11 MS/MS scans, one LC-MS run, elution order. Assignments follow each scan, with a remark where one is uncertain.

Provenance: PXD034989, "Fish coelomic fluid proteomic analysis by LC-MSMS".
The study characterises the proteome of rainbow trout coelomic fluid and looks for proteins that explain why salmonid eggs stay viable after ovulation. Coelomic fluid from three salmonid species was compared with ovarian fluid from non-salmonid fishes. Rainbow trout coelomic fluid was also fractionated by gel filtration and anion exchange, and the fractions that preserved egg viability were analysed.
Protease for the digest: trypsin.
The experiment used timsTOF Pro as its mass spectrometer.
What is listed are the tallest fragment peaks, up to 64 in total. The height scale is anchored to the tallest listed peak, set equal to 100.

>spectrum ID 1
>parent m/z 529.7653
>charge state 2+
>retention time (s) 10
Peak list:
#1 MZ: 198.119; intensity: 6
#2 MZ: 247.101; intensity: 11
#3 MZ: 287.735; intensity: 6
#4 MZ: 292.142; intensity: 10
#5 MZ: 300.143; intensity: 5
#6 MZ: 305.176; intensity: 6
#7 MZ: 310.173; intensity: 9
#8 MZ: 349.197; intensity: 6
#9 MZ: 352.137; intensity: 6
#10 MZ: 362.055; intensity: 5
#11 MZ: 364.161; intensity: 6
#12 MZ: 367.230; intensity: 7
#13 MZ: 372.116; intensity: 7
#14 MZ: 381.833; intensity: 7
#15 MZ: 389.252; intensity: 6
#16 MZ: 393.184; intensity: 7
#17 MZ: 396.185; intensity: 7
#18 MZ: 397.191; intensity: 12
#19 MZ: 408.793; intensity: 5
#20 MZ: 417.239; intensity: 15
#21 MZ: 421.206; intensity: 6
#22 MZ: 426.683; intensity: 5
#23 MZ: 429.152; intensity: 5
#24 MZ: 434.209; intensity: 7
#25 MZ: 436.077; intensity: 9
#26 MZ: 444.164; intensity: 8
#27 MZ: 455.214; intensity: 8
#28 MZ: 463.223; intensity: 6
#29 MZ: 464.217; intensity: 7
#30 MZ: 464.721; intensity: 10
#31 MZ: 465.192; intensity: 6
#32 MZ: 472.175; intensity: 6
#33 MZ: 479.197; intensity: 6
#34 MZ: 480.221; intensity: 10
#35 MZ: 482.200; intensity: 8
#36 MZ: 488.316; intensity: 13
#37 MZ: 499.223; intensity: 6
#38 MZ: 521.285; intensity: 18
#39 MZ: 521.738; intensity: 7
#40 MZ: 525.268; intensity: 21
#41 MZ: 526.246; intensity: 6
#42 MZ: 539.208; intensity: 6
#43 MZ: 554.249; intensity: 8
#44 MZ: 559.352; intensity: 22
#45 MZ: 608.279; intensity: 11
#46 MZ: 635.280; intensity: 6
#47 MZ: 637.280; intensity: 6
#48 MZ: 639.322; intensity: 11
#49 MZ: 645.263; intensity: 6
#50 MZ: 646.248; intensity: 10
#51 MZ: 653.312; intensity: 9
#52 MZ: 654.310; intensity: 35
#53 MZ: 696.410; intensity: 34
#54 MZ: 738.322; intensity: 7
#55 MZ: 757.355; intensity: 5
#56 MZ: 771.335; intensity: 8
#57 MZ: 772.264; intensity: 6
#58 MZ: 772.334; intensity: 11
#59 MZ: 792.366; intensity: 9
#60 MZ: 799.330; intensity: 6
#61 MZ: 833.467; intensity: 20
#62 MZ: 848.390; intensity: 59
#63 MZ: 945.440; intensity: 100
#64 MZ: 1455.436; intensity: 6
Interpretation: IPGHESQYK - 95%
Modifications: none
Calculated monoisotopic mass: 1057.5193 Da
Intensity explained: 37%
Annotation: 292.142 internal-PGH, 310.173 y2, 396.185 y6++, 421.206 y3-NH3, 464.217 y8-H2O++, 482.200 internal-HESQ, 525.268 y4, 637.280 y5-NH3, 654.310 y5, 848.390 y7, 945.440 y8

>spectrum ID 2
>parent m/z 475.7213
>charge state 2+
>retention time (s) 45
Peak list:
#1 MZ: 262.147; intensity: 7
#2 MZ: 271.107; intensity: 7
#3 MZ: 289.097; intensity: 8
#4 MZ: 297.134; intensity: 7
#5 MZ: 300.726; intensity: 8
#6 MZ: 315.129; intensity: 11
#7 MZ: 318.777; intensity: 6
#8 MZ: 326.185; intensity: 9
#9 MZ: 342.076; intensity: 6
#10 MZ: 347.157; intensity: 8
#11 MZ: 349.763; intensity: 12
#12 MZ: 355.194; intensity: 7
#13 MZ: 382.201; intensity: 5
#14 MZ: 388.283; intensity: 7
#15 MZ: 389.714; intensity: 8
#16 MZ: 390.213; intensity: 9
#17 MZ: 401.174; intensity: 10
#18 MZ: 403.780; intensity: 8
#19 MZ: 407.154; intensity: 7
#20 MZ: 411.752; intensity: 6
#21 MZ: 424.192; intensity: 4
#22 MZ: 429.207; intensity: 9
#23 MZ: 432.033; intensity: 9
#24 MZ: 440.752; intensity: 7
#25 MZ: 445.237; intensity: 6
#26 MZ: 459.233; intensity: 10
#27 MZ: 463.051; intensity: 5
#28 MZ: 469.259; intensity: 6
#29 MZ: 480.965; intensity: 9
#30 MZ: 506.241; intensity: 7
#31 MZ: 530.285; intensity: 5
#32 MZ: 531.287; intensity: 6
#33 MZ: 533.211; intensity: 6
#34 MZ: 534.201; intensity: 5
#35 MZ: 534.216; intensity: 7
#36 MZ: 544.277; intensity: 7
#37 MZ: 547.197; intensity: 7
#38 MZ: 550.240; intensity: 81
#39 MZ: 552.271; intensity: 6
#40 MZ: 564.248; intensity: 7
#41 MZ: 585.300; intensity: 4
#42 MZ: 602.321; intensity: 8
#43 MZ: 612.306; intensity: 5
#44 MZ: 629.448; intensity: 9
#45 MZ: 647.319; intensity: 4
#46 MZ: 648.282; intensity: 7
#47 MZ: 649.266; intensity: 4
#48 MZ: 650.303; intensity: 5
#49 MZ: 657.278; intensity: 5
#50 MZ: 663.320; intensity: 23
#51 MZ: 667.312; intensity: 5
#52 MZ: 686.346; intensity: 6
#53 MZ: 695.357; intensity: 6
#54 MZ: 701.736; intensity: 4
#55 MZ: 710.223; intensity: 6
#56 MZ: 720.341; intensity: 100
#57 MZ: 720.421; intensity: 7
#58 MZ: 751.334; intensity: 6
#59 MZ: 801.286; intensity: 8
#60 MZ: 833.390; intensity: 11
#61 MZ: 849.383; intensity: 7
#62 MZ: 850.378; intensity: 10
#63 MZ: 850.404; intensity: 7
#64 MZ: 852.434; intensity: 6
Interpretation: TEGLC(cam)QSR - 98%
Modifications: carbamidomethylation on C5
Calculated monoisotopic mass: 949.4287 Da
Intensity explained: 37%
Annotation: 262.147 y2, 390.213 y3, 533.211 y4-NH3, 550.240 y4, 663.320 y5, 720.341 y6, 849.383 y7

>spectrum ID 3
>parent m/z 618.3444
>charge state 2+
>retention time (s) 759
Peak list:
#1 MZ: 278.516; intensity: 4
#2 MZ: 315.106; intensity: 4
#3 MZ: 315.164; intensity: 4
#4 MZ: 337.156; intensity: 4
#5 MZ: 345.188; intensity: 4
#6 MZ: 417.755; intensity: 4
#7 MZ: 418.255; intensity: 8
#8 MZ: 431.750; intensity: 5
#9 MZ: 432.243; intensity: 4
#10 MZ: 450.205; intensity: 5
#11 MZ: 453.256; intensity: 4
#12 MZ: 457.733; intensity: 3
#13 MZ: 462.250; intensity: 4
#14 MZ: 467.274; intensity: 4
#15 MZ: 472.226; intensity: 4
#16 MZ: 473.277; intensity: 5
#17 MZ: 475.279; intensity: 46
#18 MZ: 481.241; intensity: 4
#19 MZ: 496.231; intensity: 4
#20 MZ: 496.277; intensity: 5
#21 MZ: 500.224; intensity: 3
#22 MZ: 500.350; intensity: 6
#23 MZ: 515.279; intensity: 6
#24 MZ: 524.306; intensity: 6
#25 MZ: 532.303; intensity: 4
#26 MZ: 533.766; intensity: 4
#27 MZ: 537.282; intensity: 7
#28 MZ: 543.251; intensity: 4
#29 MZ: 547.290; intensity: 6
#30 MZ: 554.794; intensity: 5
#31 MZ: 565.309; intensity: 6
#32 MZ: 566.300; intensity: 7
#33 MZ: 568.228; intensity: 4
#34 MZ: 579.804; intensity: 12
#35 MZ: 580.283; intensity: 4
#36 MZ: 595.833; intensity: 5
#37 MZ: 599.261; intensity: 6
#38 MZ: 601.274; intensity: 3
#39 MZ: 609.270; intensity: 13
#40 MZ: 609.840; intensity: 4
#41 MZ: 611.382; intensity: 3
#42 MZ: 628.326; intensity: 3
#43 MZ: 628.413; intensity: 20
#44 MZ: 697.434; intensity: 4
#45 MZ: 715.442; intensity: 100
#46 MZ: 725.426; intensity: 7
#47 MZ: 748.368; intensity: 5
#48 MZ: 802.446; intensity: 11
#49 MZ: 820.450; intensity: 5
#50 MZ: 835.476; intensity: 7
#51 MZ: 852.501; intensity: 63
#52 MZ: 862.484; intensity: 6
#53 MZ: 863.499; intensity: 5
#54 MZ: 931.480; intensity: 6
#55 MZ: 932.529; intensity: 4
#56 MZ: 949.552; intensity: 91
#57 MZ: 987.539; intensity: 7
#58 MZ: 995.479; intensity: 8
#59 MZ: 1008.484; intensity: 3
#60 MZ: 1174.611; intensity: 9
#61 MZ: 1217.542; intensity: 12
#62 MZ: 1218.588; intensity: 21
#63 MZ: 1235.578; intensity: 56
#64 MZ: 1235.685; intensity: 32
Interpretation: ATNPHSQVILR - 98%
Modifications: none
Calculated monoisotopic mass: 1234.6782 Da
Intensity explained: 53%
Annotation: 315.164 internal-SQV, 450.205 internal-TNPH, 475.279 y8++, 500.350 y4, 532.303 y9++, 611.382 y5-NH3, 628.413 y5, 697.434 y6-H2O, 715.442 y6, 835.476 y7-NH3, 852.501 y7, 932.529 y8-NH3, 949.552 y8, 1235.685 prec

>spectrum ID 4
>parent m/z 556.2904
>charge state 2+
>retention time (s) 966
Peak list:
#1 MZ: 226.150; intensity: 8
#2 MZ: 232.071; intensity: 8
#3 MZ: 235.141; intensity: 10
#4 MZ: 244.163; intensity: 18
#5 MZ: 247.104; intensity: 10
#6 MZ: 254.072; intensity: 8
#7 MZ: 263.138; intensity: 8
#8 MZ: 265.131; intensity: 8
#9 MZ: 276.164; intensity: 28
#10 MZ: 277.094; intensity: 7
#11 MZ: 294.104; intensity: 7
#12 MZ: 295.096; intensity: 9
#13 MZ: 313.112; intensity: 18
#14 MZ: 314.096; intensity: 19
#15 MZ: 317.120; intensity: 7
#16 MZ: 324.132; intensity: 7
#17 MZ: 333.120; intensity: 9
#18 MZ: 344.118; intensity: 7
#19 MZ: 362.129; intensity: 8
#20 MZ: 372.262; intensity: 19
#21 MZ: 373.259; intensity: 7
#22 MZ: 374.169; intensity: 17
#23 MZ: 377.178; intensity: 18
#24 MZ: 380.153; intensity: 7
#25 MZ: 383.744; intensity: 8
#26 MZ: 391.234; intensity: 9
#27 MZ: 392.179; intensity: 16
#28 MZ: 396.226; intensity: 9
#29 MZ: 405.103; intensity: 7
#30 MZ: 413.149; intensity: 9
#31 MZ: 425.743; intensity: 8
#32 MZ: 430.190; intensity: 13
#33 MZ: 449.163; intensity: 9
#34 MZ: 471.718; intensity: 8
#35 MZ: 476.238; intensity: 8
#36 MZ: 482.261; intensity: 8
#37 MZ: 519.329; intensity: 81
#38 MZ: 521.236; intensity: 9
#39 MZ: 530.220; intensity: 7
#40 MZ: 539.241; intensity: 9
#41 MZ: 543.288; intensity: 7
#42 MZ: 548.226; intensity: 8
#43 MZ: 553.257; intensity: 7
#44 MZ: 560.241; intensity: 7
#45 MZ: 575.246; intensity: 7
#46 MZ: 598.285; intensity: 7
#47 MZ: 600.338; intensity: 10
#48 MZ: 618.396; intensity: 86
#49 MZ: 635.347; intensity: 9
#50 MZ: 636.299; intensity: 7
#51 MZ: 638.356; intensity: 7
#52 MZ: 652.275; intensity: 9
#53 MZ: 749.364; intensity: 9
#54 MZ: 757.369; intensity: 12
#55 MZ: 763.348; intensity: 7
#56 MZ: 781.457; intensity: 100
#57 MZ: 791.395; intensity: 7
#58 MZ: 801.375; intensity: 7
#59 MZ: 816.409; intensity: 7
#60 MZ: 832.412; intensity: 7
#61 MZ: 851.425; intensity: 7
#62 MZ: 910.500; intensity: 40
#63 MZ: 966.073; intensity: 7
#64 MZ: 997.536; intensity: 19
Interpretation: NSEYVFKPK - 99%
Modifications: none
Calculated monoisotopic mass: 1110.5710 Da
Intensity explained: 51%
Annotation: 244.163 y2, 263.138 internal-YV, 313.112 b3-H2O, 314.096 b3-NH3, 372.262 y3, 374.169 internal-EYV-H2O, 391.234 y6++, 392.179 internal-EYV, 519.329 y4, 575.246 b5-H2O, 618.396 y5, 781.457 y6, 910.500 y7, 997.536 y8

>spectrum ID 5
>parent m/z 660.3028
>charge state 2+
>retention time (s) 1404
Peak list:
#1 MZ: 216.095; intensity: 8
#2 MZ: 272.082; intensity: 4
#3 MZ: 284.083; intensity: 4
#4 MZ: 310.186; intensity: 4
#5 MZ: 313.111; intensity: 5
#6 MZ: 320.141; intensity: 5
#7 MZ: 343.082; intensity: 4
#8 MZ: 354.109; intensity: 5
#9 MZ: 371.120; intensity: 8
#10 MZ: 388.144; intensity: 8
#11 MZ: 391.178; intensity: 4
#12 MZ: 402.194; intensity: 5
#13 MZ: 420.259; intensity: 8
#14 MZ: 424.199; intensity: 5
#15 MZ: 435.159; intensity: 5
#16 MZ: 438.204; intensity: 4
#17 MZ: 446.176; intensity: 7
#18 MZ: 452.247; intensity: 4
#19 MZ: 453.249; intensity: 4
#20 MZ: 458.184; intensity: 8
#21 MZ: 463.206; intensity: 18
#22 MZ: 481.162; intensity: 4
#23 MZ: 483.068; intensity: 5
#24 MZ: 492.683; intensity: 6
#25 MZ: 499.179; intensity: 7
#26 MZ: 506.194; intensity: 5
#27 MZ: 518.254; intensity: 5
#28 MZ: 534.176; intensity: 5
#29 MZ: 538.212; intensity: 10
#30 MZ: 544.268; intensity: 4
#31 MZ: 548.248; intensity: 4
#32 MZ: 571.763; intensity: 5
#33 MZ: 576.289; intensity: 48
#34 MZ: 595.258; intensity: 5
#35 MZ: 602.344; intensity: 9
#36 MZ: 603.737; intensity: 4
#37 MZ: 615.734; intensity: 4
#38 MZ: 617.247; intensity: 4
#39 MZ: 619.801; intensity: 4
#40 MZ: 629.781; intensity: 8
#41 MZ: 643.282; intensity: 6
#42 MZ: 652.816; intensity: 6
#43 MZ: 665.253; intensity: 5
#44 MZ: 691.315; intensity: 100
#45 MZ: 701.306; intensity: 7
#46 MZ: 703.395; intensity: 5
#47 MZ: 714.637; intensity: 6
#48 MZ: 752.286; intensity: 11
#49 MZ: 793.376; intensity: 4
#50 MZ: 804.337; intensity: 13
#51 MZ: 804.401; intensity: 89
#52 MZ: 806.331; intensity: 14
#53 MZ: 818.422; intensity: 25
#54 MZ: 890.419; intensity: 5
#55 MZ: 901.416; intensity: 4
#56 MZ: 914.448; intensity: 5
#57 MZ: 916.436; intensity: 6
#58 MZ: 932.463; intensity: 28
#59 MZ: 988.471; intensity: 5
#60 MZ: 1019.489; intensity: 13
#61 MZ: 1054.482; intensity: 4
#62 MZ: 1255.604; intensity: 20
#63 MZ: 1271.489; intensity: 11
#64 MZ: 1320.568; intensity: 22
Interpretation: GNESQIDIC(cam)QR - 98%
Modifications: carbamidomethylation on C9
Calculated monoisotopic mass: 1318.5936 Da
Intensity explained: 50%
Annotation: 216.095 internal-SQ, 284.083 b3-NH3, 371.120 b4-NH3, 388.144 b4, 446.176 y3-NH3, 463.206 y3, 499.179 b5-NH3, 576.289 y4, 691.315 y5, 804.401 y6, 914.448 y7-H2O, 932.463 y7, 1019.489 y8

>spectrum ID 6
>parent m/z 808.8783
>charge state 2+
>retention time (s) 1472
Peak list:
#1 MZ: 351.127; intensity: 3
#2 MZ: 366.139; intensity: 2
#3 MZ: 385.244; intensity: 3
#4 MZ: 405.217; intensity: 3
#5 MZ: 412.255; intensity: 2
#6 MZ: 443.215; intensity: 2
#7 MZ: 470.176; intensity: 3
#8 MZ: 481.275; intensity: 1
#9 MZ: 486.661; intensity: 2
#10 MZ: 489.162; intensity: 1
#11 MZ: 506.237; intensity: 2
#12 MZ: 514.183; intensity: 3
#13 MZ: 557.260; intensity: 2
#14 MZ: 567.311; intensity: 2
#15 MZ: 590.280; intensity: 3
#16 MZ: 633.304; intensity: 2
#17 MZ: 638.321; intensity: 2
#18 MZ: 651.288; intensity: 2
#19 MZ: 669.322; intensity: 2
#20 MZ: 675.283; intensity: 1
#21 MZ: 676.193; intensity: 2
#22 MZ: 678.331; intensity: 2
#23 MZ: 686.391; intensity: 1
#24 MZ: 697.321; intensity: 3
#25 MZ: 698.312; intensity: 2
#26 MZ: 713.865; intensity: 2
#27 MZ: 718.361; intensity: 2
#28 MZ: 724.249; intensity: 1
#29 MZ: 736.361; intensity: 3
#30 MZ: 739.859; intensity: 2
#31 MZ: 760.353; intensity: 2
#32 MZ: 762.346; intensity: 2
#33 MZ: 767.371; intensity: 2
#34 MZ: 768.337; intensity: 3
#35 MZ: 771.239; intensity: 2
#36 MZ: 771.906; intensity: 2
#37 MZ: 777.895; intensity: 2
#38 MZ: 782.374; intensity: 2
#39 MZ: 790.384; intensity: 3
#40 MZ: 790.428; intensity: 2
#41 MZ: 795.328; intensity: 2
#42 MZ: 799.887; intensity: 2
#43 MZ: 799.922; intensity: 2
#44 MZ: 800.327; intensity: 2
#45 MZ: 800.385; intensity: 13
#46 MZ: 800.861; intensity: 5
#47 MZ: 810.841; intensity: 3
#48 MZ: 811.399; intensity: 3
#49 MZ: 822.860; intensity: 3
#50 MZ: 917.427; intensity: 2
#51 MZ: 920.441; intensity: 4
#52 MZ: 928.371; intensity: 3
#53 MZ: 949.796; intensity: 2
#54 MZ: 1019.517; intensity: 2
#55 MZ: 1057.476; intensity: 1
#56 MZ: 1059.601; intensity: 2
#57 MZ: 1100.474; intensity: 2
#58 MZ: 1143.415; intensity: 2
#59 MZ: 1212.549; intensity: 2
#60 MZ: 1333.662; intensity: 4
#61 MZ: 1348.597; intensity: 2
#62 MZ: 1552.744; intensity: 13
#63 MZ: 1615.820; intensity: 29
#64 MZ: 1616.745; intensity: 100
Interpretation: M(ox)HGQQVIEC(cam)LSNGK - 65%; else none of these - 35%
Annotation: 405.217 y4, 470.176 b4, 638.321 y11++, 678.331 y6, 697.321 b6, 698.312 b12-H2O++, 799.887 prec-H2O++, 920.441 y8, 1019.517 y9, 1212.549 b10, 1616.745 prec

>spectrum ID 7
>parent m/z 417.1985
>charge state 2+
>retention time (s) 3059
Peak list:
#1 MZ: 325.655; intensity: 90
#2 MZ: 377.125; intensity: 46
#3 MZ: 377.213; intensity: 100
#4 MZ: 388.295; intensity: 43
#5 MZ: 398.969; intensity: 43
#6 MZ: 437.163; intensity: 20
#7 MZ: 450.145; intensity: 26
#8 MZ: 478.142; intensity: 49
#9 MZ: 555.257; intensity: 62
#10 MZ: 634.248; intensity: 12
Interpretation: no confident match

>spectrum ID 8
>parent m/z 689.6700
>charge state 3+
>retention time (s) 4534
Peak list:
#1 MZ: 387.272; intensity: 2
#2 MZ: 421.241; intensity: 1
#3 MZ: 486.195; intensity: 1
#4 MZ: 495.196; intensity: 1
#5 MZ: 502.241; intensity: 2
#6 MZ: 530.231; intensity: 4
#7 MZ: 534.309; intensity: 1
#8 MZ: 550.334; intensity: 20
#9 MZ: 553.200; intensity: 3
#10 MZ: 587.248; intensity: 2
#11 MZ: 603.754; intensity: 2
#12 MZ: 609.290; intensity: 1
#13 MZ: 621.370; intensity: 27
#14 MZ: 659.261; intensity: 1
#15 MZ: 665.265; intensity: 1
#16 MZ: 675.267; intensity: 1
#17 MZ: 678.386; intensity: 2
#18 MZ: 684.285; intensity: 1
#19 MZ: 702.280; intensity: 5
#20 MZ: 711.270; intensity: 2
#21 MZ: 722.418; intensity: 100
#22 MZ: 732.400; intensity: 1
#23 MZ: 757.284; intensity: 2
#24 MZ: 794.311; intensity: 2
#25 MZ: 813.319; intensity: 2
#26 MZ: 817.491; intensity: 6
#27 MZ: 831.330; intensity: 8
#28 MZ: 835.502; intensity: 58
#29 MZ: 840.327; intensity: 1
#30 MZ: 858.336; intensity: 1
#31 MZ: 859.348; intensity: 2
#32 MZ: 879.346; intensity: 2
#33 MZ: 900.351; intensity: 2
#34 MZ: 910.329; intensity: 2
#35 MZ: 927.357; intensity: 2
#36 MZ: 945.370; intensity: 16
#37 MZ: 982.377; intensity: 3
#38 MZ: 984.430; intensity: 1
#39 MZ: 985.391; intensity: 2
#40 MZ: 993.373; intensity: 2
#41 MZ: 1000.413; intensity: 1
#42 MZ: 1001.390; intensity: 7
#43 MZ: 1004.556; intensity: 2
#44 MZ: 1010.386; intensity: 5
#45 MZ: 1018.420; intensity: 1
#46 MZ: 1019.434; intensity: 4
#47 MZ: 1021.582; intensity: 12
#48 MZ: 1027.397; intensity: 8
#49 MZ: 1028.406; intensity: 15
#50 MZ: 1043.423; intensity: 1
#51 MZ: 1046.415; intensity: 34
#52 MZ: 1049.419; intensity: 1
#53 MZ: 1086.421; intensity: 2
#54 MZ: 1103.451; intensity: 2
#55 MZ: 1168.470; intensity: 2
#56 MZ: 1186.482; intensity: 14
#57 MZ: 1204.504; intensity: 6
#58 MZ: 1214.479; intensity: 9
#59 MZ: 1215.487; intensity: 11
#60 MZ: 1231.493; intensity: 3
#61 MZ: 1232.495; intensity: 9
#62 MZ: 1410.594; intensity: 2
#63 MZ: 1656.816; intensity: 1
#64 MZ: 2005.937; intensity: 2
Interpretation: no confident match

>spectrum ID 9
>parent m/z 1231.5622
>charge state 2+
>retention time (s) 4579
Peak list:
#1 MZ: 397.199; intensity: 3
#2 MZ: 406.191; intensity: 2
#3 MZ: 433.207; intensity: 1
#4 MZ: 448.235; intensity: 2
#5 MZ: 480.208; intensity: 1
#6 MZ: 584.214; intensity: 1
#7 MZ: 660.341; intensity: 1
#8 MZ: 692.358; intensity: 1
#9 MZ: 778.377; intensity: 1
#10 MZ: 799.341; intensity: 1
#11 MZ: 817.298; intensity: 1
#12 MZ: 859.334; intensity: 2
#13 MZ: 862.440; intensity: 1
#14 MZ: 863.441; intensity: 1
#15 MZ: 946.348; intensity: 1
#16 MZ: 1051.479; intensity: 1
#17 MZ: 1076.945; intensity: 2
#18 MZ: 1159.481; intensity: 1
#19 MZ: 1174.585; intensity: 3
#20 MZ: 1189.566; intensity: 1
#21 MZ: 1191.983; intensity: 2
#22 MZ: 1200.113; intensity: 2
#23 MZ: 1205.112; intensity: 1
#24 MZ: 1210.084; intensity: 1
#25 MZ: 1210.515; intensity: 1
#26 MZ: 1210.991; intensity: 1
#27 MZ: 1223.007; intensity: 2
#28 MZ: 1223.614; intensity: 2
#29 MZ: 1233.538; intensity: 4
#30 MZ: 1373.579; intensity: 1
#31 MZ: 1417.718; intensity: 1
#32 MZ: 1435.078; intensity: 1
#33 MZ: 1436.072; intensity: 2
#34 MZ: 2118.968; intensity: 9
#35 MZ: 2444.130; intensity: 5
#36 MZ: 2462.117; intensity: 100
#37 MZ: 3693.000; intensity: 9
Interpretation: IDDPTDC(cam)QTLEPGLESIMANSR - 60%; else none of these - 40%
Annotation: 778.377 y7, 817.298 b7, 1051.479 y19-NH3++, 1159.481 b10, 1174.585 y11, 2118.968 y19

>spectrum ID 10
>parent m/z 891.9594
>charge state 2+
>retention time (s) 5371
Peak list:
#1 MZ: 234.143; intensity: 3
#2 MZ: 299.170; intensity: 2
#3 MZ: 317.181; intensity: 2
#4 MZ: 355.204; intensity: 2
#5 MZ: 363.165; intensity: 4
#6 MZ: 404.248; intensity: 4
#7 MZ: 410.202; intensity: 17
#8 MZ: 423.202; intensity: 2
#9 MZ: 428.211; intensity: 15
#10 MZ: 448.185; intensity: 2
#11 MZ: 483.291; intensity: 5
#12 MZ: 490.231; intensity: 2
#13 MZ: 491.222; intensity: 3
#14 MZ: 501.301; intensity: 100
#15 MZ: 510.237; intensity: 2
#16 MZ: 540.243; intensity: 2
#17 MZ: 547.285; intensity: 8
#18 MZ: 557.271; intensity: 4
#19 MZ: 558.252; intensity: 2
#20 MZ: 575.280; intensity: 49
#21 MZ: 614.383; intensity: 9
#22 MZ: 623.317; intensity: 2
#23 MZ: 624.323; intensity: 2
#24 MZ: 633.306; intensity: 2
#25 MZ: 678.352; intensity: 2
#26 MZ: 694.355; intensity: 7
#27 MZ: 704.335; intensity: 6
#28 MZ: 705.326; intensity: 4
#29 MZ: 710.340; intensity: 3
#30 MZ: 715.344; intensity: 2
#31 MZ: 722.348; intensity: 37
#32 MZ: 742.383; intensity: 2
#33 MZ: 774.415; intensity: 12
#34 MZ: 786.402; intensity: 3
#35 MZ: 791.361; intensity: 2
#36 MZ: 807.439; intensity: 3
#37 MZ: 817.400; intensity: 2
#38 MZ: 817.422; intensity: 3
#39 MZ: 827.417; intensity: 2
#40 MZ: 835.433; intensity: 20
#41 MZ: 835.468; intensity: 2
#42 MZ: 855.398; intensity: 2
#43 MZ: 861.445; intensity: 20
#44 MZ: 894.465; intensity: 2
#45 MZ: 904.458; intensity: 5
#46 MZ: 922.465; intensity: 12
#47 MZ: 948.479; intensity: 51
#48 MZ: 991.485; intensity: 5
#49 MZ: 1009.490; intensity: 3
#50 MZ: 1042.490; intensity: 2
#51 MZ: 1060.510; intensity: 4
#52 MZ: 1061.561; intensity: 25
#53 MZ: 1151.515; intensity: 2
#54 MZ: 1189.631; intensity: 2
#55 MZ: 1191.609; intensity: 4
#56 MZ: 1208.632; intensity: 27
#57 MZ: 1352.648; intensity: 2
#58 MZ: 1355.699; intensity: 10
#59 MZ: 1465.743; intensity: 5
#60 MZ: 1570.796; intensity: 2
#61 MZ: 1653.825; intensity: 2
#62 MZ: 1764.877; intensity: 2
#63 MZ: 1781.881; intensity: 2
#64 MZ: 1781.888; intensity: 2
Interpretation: none found

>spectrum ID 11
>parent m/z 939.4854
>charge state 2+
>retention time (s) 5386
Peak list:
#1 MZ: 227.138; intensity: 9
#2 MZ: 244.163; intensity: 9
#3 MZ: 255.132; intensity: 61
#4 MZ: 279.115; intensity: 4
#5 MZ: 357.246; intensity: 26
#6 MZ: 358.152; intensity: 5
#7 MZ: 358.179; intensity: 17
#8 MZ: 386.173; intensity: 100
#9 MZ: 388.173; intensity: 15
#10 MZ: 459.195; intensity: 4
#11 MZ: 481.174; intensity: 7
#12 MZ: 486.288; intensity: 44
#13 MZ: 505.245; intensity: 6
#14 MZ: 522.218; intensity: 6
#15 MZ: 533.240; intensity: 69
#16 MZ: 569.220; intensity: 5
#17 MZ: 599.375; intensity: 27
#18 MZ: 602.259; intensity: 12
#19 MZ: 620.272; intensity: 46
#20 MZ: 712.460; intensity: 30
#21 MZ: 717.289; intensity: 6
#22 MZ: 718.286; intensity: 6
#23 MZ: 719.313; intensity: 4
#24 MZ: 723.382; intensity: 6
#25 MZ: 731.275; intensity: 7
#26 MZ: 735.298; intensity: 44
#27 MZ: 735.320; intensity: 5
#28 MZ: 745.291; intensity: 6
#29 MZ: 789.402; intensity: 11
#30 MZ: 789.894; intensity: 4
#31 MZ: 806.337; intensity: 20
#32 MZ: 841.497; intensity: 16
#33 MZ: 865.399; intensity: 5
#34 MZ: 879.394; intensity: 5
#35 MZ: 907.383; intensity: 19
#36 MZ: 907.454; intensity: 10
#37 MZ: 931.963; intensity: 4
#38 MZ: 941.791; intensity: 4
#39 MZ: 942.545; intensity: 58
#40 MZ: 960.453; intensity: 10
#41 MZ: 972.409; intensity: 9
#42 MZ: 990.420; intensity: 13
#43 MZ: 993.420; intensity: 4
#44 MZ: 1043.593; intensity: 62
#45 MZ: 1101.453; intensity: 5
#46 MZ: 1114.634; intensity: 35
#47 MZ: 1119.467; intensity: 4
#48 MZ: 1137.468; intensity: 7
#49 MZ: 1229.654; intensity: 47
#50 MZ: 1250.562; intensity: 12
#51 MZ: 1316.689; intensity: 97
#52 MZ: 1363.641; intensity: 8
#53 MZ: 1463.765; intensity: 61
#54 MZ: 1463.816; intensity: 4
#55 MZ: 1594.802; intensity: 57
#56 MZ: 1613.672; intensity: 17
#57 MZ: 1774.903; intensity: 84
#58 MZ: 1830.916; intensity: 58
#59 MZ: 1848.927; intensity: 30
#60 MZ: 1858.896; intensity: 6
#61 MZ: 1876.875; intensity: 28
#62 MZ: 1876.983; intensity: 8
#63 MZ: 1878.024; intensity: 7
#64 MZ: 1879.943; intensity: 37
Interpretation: VKGM(ox)GADFGGTEILEPLK - 90%
Modifications: oxidation on M4
Calculated monoisotopic mass: 1876.9605 Da
Intensity explained: 14%
Source protein: von Willebrand factor A domain-containing protein 5A-like (VWA5A, A0AAD8CLD5)
Annotation: 357.246 y3, 486.288 y4, 599.375 y5, 712.460 y6, 841.497 y7, 879.394 b9, 942.545 y8